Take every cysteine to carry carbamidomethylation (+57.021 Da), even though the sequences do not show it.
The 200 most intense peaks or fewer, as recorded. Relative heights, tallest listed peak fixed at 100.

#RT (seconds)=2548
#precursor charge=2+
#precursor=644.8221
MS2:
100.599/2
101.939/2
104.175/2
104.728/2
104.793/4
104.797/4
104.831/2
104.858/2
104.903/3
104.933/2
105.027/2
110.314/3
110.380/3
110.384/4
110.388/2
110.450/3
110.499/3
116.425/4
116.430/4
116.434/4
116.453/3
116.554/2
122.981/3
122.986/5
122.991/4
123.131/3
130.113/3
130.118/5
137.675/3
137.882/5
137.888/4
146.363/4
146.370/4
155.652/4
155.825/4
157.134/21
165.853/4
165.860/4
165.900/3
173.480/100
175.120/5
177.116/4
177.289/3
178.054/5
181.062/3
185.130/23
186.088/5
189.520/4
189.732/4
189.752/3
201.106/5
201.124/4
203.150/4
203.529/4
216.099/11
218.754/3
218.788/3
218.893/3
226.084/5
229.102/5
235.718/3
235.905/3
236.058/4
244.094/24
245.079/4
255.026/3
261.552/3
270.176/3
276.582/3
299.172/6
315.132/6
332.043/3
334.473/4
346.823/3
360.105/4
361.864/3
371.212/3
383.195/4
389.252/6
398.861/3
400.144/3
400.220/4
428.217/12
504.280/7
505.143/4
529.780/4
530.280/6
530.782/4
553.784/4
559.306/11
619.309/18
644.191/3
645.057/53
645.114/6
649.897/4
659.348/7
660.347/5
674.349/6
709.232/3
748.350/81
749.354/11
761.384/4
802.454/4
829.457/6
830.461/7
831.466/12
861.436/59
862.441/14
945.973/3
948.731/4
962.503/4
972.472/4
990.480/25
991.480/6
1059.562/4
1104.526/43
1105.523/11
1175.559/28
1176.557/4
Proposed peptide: IANEIEDDTLR, 0.99
Chemical formula: C53H89N15O22; Theoretical neutral mass: 1287.6307 Da; Precursor mass error: -0.8 ppm; Matched intensity: 48%; Protein: Uncharacterized protein (DVU_1455, Q72C29); Species: Nitratidesulfovibrio vulgaris; Observed mass: 1287.630 Da
Fragment matches:
157.134  a2
175.120  y1
185.130  b2
186.088  int(AN)
216.099  int(NE-CO)
226.084  int(NE-H2O)
244.094  int(NE)
245.079  int(ED)
299.172  b3
315.132  int(ANE)
360.105  int(EDD)
389.252  y3
400.220  a4
428.217  b4
504.280  y4
619.309  y5
748.350  y6
749.354  y6 iso1
861.436  y7
862.441  y7 iso1
972.472  y8-H2O
990.480  y8
991.480  y8 iso1
1104.526  y9
1105.523  y9 iso1
1175.559  y10
1176.557  y10 iso1

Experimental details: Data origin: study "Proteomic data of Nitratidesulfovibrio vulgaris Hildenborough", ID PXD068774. The sample was taken from Nitratidesulfovibrio vulgaris str. Hildenborough. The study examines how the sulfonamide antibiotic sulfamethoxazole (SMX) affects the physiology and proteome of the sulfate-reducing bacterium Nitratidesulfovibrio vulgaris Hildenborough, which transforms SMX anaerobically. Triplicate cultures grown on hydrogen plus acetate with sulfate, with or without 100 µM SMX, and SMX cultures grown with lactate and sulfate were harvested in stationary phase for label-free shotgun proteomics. Protease for the digest: trypsin. Instrument = Orbitrap Fusion; fragmentation = HCD.